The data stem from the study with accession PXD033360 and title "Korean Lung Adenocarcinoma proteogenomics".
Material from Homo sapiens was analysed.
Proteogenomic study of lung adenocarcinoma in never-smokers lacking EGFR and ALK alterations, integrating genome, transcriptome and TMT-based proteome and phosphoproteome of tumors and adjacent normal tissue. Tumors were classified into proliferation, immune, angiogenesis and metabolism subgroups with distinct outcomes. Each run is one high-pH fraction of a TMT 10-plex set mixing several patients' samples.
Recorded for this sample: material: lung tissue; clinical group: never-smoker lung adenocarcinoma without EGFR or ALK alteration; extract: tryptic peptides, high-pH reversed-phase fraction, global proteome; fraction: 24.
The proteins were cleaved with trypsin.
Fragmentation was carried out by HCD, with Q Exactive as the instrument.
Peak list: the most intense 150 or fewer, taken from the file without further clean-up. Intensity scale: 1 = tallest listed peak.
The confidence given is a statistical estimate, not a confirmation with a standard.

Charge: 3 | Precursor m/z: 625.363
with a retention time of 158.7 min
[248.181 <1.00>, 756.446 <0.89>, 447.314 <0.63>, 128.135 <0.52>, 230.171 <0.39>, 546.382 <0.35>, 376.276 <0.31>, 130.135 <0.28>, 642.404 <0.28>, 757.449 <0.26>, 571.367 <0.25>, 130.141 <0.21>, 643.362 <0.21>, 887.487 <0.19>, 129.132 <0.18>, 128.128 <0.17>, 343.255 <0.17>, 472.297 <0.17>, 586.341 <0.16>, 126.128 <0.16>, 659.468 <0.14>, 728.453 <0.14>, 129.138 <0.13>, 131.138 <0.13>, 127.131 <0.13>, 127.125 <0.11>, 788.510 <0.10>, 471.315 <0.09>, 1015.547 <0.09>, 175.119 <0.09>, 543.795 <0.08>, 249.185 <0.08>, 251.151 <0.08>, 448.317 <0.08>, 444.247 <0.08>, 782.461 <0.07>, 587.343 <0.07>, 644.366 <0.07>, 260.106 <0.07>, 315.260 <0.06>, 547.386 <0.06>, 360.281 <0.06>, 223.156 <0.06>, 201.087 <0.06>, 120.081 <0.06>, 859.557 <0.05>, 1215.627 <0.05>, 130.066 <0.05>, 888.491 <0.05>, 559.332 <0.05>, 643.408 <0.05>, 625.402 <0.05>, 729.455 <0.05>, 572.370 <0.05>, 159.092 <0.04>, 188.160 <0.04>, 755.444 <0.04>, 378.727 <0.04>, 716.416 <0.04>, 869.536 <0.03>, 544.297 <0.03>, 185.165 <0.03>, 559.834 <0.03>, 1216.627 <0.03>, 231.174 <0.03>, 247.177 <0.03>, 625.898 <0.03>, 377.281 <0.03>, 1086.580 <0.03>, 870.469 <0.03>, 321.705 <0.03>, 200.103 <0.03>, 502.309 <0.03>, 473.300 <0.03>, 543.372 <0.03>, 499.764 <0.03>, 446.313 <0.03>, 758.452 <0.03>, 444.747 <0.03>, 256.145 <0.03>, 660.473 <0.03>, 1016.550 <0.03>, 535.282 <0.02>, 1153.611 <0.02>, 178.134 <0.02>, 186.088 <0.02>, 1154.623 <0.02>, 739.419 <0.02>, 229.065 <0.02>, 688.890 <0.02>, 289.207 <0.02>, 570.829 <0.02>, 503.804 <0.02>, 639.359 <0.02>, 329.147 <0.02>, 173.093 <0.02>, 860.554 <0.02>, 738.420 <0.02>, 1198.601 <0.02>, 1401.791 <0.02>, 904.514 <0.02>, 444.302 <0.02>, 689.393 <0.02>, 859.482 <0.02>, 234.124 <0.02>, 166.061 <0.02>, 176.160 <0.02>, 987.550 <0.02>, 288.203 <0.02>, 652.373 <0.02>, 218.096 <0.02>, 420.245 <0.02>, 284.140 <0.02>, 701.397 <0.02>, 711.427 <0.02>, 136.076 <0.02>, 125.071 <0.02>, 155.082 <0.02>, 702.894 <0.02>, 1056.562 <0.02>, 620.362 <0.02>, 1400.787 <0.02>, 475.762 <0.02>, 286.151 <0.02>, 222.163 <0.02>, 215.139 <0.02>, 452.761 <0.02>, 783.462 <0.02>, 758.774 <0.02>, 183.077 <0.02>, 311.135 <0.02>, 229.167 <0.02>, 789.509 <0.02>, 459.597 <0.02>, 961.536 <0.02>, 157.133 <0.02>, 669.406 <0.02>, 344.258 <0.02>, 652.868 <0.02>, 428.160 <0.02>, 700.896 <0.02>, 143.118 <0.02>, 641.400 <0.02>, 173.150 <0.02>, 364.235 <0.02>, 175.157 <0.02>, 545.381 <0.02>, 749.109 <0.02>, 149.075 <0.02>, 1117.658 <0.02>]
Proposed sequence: (+229.16)-LEVANMQAELVAK(+229.16)
Conf.: near certain, 99%
PTMs: a TMT 6/10/11-plex tag on the N-terminus and a TMT 6/10/11-plex tag on K13
Molecular formula: C77[13C]8H146N18[15N]2O24S
Calculated monoisotopic mass: 1873.0749 Da
Cleavages seen: 12 of 12
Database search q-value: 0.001
Source protein: Apolipoprotein B-100 (APOB, P04114)
Protein's organism: Homo sapiens
Observed mass: 1873.067 Da
Residues the ladder does not order: none
Peak labels:
756.45: b5+
447.31: y2+
128.14: reporter
230.17: whole tag
546.38: y3+
376.28: y1+
130.14: reporter
642.40: b4+
757.45: b5+ isotope
571.37: b3+
130.14: reporter
643.36: y10-H2O++
887.49: b6+
129.13: reporter
128.13: reporter
343.26: b1+
472.30: b2+
126.13: reporter
659.47: y4+
728.45: a5+
129.14: reporter
131.14: reporter
127.13: reporter
127.13: reporter
788.51: y5+
1015.55: b7+
448.32: y2+ isotope
260.11: int MQ
315.26: a1+
547.39: y3+ isotope
201.09: int AE
1215.63: b9+
888.49: b6+ isotope
643.41: b4+ isotope
729.46: a5+ isotope
572.37: b3+ isotope
1216.63: b9+ isotope
231.17: whole tag isotope
377.28: y1+ isotope
1086.58: b8+
870.47: b6-NH3+
200.10: int QA
473.30: b2+ isotope
543.37: a3+
758.45: b5+ 2nd isotope
660.47: y4+ isotope
1016.55: b7+ isotope
186.09: int AN
739.42: b5-NH3+
329.15: int QAE
173.09: int AE-CO
1198.60: b9-NH3+
444.30: a2+
987.55: a7+
652.37: y10++
183.08: int AE-H2O
311.14: int QAE-H2O
789.51: y5+ isotope
344.26: b1+ isotope